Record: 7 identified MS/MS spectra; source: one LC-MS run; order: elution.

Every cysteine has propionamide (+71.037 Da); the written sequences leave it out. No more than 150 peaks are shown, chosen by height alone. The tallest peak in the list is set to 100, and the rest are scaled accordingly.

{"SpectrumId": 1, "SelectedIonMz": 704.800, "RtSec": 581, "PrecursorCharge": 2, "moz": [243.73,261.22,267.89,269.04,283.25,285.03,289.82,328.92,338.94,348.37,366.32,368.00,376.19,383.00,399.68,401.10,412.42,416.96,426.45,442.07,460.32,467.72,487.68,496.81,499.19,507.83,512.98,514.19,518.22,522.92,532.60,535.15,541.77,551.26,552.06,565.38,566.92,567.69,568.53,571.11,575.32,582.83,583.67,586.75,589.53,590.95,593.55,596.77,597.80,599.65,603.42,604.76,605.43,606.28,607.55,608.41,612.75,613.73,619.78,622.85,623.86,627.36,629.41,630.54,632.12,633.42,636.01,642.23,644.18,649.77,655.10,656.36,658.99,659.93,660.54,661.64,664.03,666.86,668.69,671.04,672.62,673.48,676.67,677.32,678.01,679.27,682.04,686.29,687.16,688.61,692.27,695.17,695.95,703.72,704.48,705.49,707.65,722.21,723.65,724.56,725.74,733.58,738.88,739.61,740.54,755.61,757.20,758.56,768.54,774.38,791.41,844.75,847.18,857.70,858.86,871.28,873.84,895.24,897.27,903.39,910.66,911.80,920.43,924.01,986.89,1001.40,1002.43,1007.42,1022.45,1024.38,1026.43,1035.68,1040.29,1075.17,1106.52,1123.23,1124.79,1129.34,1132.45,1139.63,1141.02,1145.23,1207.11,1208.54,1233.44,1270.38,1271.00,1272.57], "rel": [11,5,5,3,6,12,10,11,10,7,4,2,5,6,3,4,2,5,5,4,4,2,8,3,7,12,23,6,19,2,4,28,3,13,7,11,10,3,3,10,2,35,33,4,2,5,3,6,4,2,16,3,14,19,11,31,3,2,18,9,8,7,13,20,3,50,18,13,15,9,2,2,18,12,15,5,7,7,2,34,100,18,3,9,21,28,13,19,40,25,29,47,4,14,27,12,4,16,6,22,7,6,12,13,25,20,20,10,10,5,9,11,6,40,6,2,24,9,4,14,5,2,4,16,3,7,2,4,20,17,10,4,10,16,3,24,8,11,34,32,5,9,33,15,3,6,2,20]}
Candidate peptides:
  HM(ox)VEGSTDGAMEK isolated at M+1 - 0.98
Elemental formula: C55H90N16O23S2; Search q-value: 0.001; Organism: Desulfovibrio falkowii
Annotation: precursor-H2O 2+ = 695.17; b11 = 1132.45; y5 = 535.15; y11 = 1123.23; b4 or y10 2+ = 512.98; y10 = 1024.38; b2 = 285.03; y9 = 895.24; b10 = 1001.40; y12 = 1270.38; y6-H2O = 632.12; b10 13C = 1002.43

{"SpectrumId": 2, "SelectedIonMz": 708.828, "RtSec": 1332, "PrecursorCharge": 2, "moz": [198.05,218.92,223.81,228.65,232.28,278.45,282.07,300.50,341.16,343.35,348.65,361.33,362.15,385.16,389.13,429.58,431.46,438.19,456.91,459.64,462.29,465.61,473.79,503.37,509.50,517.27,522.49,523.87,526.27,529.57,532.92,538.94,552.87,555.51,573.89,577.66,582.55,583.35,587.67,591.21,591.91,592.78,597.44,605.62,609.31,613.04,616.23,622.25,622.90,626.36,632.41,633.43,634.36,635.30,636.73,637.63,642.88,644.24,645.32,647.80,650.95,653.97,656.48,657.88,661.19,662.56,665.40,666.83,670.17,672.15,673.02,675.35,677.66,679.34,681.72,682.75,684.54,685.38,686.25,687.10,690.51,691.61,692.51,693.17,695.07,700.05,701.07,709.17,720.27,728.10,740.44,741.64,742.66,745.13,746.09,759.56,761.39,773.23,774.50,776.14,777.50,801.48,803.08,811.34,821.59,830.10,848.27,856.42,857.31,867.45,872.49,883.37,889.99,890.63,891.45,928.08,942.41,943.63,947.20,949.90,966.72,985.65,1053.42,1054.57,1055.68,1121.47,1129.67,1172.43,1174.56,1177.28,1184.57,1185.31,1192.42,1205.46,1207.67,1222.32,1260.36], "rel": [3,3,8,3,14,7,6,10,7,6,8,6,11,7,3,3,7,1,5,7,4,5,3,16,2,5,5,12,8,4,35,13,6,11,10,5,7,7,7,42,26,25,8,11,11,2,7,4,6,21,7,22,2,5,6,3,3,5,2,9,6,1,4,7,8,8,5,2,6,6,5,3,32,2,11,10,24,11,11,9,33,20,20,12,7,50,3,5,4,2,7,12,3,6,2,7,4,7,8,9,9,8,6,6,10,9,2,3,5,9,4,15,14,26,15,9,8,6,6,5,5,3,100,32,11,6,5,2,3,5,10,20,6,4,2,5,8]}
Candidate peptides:
  SFKYNNETAEGR isolated at M+1 - 0.95
Elemental formula: C60H90N18O22; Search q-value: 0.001; Organism: Desulfovibrio falkowii
Annotation: y9 = 1053.42; y10 2+ = 591.21; y5 = 532.92; y9 13C = 1054.57; b7 = 883.37; y2 = 232.28; b10 = 1184.57; y7 = 776.14; b4 = 526.27; y6-H2O = 644.24; b5-H2O = 622.25

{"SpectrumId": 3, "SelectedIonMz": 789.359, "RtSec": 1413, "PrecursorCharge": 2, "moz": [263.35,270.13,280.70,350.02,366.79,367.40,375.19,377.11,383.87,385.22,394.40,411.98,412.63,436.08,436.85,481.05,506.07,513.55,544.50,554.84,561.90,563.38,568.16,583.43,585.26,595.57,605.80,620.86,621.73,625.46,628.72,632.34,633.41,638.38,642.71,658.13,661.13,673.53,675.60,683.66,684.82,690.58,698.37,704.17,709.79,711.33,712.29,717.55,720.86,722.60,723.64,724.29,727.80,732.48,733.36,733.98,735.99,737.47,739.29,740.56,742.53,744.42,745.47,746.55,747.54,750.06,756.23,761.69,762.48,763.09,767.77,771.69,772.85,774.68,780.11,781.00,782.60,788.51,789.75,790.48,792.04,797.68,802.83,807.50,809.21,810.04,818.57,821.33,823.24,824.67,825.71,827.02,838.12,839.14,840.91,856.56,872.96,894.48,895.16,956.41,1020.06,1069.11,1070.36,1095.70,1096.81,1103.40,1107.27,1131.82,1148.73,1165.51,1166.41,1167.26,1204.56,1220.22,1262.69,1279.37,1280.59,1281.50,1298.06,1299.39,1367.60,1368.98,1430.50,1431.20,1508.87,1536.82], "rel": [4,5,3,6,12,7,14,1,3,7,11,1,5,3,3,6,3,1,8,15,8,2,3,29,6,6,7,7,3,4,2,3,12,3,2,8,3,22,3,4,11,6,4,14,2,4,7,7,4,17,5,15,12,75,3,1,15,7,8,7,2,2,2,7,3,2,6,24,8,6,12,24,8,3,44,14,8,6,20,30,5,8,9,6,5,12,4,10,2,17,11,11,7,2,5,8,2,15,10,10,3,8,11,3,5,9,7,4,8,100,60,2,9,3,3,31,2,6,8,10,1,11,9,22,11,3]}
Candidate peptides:
  LPSNPCATTNACDK isolated at M+1 - 0.99
Elemental formula: C63H105N19O24S2; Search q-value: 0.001
Annotation: y10 = 1165.51; y13 2+ = 732.48; y10 13C = 1166.41; precursor-H2O 2+ = 780.11; y11 = 1279.37; y10 2+ = 583.43; y6 = 722.60; y8 = 894.48; b10 = 1070.36; b4-H2O = 394.40; b9 = 956.41; b13 = 1430.50; b7-NH3 = 737.47; y6 13C = 723.64; a3 = 270.13; y3 = 436.08

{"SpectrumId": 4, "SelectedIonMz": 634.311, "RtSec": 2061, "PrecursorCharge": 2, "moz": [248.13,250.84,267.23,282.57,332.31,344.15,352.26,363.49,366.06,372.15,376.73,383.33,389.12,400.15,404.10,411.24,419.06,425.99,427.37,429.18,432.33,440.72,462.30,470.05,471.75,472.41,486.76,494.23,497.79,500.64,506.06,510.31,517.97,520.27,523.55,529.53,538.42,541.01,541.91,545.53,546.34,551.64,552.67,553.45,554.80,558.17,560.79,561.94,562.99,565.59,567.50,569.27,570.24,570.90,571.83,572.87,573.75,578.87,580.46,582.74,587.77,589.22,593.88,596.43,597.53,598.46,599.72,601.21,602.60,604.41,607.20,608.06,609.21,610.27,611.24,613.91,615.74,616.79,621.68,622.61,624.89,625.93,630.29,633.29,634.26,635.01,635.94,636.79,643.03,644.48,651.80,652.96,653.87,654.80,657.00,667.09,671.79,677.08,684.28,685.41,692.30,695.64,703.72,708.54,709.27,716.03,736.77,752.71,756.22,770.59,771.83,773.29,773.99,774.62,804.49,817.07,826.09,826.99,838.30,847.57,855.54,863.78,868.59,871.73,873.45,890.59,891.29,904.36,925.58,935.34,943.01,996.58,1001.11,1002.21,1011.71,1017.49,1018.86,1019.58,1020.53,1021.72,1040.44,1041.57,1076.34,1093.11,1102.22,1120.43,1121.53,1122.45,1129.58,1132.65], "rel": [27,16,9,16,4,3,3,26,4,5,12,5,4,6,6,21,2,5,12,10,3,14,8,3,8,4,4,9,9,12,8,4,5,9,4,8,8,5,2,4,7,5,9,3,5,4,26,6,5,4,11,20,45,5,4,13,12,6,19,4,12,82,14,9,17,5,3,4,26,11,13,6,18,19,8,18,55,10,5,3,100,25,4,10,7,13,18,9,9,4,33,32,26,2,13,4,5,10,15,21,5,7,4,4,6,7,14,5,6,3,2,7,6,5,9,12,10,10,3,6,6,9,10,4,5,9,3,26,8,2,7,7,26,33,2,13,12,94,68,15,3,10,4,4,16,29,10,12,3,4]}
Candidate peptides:
  EGRGPIYMDTK isolated at M+1 - 0.99
Elemental formula: C54H87N15O18S; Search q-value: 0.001; Organism: Desulfovibrio falkowii
Annotation: precursor-H2O 2+ = 624.89; b9 = 1019.58; b9 13C = 1020.53; b10 = 1120.43; y2 = 248.13; b8 = 904.36; y10 2+ = 569.27; b6 = 610.27; b10 13C = 1121.53; y4 = 494.23; b6 13C = 611.24; b7 = 773.29; b4 = 400.15; a4 = 372.15

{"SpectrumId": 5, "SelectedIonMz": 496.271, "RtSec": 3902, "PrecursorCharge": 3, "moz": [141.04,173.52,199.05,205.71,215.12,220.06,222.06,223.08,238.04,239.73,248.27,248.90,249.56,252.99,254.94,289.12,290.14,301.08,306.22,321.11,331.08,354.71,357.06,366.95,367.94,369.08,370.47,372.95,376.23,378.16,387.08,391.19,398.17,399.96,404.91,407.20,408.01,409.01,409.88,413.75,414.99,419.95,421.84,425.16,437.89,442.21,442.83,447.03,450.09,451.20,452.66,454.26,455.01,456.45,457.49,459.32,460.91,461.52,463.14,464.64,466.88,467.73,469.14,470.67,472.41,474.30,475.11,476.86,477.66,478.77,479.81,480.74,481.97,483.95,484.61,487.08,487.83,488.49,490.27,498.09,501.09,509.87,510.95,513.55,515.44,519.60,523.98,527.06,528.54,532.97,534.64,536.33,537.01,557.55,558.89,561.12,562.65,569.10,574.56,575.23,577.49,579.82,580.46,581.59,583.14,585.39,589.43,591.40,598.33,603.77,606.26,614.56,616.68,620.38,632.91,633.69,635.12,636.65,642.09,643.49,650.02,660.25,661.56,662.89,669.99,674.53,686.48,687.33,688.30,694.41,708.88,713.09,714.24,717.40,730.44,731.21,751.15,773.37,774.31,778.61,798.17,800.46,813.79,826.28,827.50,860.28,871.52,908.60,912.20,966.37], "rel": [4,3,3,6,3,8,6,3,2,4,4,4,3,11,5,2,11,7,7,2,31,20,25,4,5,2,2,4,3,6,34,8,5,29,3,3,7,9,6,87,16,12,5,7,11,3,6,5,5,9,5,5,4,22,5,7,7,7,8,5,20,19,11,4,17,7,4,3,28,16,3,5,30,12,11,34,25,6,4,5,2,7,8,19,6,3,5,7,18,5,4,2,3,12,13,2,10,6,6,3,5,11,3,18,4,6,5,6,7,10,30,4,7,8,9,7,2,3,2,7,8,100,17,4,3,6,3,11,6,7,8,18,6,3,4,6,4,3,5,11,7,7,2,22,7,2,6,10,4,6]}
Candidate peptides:
  GYAKGHVIPTCLR isolated at M+1 - 0.90
Elemental formula: C66H108N20O17S; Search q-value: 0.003; Organism: Desulfovibrio falkowii
Annotation: y5 = 660.25; b8 2+ = 413.75; y6 2+ = 387.08; y5 2+ or y8-H2O 3+ = 331.08; b7 2+ = 357.06; b8 = 826.28; b7 = 713.09; b4 = 419.95; b7 13C = 714.24; y6 = 773.37

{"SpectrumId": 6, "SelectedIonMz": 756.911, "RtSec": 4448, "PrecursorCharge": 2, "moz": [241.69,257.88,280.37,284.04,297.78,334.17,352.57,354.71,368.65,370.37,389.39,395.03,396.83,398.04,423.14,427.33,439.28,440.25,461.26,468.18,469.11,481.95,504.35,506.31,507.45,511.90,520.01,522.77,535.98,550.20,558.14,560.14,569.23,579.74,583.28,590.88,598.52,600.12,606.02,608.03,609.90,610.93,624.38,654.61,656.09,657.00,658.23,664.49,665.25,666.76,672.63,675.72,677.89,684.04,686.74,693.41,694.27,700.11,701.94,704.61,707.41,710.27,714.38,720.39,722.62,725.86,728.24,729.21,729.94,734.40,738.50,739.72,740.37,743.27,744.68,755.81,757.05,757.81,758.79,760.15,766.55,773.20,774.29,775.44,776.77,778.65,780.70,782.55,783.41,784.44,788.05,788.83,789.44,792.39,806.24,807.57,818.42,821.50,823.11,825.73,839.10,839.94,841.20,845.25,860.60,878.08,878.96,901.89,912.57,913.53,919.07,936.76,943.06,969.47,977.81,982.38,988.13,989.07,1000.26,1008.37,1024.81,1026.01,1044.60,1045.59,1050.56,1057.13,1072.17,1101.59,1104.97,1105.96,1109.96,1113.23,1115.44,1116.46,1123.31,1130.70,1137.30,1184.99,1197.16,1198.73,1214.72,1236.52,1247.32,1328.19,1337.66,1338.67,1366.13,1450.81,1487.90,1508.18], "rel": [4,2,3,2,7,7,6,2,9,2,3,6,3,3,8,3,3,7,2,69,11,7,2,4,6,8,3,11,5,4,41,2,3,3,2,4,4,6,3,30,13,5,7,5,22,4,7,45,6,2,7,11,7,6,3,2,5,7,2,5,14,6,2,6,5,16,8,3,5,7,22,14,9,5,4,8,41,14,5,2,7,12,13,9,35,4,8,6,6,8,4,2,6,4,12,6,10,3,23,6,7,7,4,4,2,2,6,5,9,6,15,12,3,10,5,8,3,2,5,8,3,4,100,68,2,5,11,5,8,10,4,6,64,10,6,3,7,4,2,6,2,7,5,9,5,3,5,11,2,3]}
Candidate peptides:
  ALIVAPEENADLTR isolated at M+1 - 0.99
Elemental formula: C65H110N18O23; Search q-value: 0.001; Organism: Desulfovibrio falkowii
Annotation: y9 = 1044.60; b5 = 468.18; y9 13C = 1045.59; y10 = 1115.44; y12 2+ = 664.49; y10 2+ = 558.14; y11 2+ = 608.03; b5 13C = 469.11; y9 2+ = 522.77; y10 13C = 1116.46; y7 = 818.42; b10 = 1008.37; a5 = 440.25; b12 = 1236.52; b7 = 694.27; b13 = 1337.66; b13 13C = 1338.67

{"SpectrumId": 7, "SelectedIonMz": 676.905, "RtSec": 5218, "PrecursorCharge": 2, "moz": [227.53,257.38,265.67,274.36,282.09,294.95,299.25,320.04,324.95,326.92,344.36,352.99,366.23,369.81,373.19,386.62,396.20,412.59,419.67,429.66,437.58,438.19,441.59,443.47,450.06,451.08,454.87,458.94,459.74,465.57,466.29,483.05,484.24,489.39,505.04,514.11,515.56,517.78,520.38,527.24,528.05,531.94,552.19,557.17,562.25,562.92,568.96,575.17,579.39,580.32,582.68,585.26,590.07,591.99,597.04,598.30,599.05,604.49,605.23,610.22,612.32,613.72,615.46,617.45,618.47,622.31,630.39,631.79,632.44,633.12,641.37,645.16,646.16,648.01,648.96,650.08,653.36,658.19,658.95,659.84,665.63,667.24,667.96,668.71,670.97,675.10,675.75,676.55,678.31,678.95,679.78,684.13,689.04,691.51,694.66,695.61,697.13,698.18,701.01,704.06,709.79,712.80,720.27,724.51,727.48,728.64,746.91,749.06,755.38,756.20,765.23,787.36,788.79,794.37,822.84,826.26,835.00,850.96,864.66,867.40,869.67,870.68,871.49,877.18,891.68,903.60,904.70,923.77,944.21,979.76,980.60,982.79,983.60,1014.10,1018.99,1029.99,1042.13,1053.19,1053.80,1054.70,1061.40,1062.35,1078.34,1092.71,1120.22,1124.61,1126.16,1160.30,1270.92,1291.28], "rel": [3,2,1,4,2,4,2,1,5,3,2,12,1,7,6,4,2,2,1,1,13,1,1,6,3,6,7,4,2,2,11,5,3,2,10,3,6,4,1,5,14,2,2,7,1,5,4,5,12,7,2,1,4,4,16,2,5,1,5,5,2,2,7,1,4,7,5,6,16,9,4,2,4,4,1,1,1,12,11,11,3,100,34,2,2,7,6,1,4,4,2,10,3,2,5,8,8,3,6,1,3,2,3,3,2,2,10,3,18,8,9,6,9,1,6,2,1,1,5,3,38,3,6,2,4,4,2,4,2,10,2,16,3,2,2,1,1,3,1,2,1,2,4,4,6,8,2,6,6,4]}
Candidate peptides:
  QVAALNPATIVVR isolated at M+1 - 0.99
Elemental formula: C60H106N18O17; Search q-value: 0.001; Organism: Desulfovibrio falkowii
Annotation: precursor-H2O 2+ = 667.24; y8 = 869.67; y7 = 755.38; y9 = 982.79; b6 = 597.04; y6 = 658.19; b4-NH3 = 352.99; b6-H2O = 579.39; b5-NH3 = 466.29; b8 = 765.23; y7 13C = 756.20; y11 = 1124.61; y3 = 373.19; y9 13C = 983.60; y8 13C = 870.68

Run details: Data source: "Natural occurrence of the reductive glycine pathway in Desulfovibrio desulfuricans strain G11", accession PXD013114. Source organism: Desulfovibrio falkowii. Tests whether Desulfovibrio desulfuricans strain G11 fixes CO2 through the reductive glycine pathway. Label-free proteomes of cells grown autotrophically (H2/CO2/sulphate) were compared with cells grown heterotrophically with added acetate (acetate/H2/CO2/sulphate), in biological replicates; only two heterotrophic runs are in this set. The digesting enzyme was trypsin. Instrument and fragmentation method: LTQ Orbitrap, CID. Expect fragment mass errors of up to 0.5 m/z.